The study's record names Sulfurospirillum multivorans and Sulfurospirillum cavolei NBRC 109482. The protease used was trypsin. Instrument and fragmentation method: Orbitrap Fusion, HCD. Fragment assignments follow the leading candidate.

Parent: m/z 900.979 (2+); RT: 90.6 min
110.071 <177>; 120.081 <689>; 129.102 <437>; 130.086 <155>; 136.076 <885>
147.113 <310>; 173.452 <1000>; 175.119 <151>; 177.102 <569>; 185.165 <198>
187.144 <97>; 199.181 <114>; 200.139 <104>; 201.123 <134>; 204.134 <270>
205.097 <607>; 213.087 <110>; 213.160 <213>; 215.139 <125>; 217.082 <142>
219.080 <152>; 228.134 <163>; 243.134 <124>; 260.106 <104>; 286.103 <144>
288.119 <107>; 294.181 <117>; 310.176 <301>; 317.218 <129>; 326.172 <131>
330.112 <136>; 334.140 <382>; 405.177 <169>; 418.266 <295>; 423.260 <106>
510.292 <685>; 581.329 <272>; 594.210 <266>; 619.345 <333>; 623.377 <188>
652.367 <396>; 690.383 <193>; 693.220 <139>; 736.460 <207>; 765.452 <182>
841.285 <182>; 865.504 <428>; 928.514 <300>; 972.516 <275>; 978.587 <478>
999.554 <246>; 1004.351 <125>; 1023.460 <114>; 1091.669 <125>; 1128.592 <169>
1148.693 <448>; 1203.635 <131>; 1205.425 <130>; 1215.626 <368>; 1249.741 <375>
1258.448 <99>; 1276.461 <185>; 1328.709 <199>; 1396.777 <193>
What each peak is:
mz,ion
120.081,imm. F
129.102,y1-18
130.086,y1-17
136.076,imm. Y
147.113,y1
177.102,a2
201.123,int(IS)
205.097,b2
215.139,int(IE-28)
219.080,int(AM(ox))
243.134,int(IE)
310.176,y2
334.140,b3
405.177,b4
423.260,y3
510.292,y4
623.377,y5
690.383,y12-17(2+)
736.460,y6
865.504,y7
978.587,y8
1091.669,y9
1148.693,y10
1249.741,y11
1396.777,y12
Call: GFEAM(ox)TGLIELISLYK (prob. 0.99)
Backbone bonds with an ion: 14 of 15
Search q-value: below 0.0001
Another precursor seems to contribute: QMYDGDMYGSGAVLSEAYIAYTIGK, charge 3, m/z 901.75; its peaks: y2 204.134, b2 260.106, y3 317.218, y4 418.266, y5 581.329, y6 652.367, y7 765.452, b7 841.285, y8 928.514, y9 999.554, b8 1004.351, y10 1128.592, b11 1205.425, y11 1215.626, b12 1276.461, y12 1328.709